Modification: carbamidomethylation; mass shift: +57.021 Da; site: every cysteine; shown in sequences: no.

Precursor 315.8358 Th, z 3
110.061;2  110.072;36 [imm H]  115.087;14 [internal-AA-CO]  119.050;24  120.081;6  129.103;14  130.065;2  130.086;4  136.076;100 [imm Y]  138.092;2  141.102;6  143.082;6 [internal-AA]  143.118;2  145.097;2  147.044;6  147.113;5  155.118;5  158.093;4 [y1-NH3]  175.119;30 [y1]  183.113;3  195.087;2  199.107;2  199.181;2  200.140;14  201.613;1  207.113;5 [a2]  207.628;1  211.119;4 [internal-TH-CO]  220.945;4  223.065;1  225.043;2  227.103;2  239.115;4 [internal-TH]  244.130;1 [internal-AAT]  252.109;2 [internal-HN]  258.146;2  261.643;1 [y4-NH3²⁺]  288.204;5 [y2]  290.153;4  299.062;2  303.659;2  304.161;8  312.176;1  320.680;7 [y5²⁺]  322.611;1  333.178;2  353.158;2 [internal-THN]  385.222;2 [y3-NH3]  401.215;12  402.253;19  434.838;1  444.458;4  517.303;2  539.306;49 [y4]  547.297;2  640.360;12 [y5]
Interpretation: YAATHNLR [98%]
Modifications: none
Matched intensity: 62%
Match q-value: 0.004
Protein match: Uncharacterized protein (HMPREF9195_01001, A0AA87TF74)
Residues: 523-530
Precursor neutral mass: 944.486 Da

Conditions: Enzyme: trypsin. What were the spectra measured on? Q Exactive.